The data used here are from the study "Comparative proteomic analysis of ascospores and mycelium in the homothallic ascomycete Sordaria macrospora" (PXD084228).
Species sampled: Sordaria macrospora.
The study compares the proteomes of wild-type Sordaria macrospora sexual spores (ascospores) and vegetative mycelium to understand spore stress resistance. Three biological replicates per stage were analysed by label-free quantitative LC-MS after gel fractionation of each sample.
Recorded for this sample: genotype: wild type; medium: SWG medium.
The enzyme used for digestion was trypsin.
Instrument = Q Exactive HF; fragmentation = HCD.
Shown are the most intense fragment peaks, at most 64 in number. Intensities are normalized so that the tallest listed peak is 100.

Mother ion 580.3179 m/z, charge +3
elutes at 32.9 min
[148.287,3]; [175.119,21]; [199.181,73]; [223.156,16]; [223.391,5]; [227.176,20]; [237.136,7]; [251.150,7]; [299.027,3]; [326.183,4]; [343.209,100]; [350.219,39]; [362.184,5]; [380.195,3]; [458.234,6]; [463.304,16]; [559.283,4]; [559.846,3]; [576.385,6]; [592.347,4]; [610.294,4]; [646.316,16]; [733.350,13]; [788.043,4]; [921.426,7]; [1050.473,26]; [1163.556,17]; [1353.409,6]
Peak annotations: 175.119 y1, 343.209 y3, 458.234 y4, 559.283 y5, 646.316 y6, 733.350 y7, 921.426 y9, 1050.473 y10, 1163.556 y11, 227.176 b2, 576.385 b5, 326.183 y3-17, 199.181 a2, 223.156 internal HI-28, 237.136 internal VH, 251.150 internal HI, 350.219 internal LVH, 362.184 internal HIE-18, 380.195 internal HIE, 463.304 internal ILVH
First choice: LILVHIESTSSTDPAR (prob. 0.99)
Mods: none; Matched intensity: 93%; Observed mass: 1737.932 Da; Residues whose order the peaks leave open: L3-H5, S8-T9, P14-A15